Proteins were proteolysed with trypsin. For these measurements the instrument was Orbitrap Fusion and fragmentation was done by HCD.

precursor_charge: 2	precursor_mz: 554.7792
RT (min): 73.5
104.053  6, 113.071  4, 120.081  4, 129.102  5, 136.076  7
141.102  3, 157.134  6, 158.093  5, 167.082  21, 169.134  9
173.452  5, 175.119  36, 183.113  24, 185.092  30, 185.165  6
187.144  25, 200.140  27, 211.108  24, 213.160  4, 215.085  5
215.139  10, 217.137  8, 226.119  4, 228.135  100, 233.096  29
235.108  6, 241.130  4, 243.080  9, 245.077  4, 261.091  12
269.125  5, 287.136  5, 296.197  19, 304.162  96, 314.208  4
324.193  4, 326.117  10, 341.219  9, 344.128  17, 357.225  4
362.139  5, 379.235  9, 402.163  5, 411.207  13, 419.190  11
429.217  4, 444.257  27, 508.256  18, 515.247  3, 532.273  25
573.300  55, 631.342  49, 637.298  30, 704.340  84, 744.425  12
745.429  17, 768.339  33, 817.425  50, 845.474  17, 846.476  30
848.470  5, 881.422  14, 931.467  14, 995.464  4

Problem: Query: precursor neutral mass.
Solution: The neutral mass is 1107.544 Da, from (m/z − 1.00728) × 2.

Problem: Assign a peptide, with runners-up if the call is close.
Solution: LNIMESVM[Oxidation]R (prob. 0.99)

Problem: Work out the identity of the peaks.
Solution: 104.053 (imm(M)); 158.093 (y1-NH3); 175.119 (y1); 200.140 (a2); 211.108 (b2-NH3); 228.135 (b2); 324.193 (b3-NH3); 341.219 (b3); 357.225 (y3-CH4SO); 444.257 (y4-CH4SO); 508.256 (y4); 573.300 (y5-CH4SO); 637.298 (y5); 704.340 (y6-CH4SO); 768.339 (y6); 817.425 (y7-CH4SO); 881.422 (y7); 931.467 (y8-CH4SO); 995.464 (y8)
Probably mixed in: EMTIVLDER (2+), giving 261.091 (b2); 304.162 (y2); 362.139 (b3); 419.190 (y3); 532.273 (y4); 631.342 (y5); 744.425 (y6); 845.474 (y7)